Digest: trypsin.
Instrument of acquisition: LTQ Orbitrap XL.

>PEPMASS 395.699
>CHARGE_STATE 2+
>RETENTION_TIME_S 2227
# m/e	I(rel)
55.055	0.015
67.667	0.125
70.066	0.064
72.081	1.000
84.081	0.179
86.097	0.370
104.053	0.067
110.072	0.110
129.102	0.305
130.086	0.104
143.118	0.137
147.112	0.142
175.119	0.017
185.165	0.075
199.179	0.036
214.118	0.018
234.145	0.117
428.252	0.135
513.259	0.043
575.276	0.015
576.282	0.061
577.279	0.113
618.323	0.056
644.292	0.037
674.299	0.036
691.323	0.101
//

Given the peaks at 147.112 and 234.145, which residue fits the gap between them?
The difference is 87.033, which corresponds to serine (S), residue mass 87.032.

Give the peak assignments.
y(1) at 147.11, y(2) at 234.15, y(5) at 577.28, y(6) at 691.32, b(2) at 214.12, b(6) at 644.29, y(1)-18 at 129.10, y(1)-17 at 130.09, y(6)-17 at 674.30, imm. V at 72.08, imm. K-17 at 84.08, imm. L/I at 86.10

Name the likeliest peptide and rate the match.
VNLDDSK - 98%

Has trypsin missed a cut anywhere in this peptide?
Zero.

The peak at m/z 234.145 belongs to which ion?
The peak at m/z 234.145 belongs to y(2), i.e. the last 2 residues (SK), charge 1+.

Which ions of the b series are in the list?
b2 and b6.